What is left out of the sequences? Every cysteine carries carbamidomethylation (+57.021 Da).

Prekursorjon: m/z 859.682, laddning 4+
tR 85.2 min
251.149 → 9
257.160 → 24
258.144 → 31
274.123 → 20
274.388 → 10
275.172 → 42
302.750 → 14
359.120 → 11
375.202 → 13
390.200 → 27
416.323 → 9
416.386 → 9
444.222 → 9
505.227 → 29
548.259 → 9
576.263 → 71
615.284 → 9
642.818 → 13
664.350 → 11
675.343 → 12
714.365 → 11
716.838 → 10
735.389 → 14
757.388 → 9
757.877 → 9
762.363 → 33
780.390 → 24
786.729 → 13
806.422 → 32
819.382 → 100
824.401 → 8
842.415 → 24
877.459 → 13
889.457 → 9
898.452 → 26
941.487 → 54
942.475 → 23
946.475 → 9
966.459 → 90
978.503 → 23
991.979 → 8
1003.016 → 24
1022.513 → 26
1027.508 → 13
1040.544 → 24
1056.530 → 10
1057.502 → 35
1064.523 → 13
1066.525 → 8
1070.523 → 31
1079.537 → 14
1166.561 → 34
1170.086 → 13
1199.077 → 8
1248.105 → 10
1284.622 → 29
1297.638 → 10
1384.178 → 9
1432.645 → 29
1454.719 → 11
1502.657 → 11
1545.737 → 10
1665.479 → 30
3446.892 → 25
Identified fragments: {"275.172": "y2 +QK", "390.200": "y3 +D", "505.227": "y4 +D", "576.263": "y5 +A", "675.343": "y6 +V", "762.363": "y7 +S", "819.382": "y8 +G", "966.459": "y9 +F", "1079.537": "y10 +L", "1166.561": "y11 +S", "1432.645": "y13 +HE", "716.838": "y13 2+", "1545.737": "y14 +L", "898.452": "y16 2+ +HL", "1248.105": "y22 2+", "1297.638": "y23 2+ +V", "375.202": "b3 +NIF", "842.415": "b8", "941.487": "b9 +V", "1040.544": "b10 +V", "1284.622": "b12 +ED", "642.818": "b12 2+", "1454.719": "b14 +VA", "714.365": "b19 3+", "757.388": "b20 3+ +E", "257.160": "y2-H2O", "258.144": "y2-NH3", "889.457": "y16-H2O 2+", "824.401": "b8-H2O", "1170.086": "b21-H2O 2+", "251.149": "int(HL)", "359.120": "int(DDQ)"}
Possible peptides: {"NIFTGHTAVVEDVAWHLLHESLFGSVADDQK": "99%"}
Share of listed intensity explained: 62%

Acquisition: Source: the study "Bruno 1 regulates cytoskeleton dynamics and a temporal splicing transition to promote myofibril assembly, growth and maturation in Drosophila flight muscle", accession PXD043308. The sample was prepared from Drosophila melanogaster. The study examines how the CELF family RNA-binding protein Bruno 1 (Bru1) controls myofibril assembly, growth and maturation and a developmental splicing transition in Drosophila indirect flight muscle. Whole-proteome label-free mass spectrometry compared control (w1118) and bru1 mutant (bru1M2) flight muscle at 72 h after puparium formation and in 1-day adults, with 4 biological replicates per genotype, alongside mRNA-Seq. Sample details: material: flight muscle. The proteins underwent trypsin digestion. Measured on Q Exactive HF (HCD).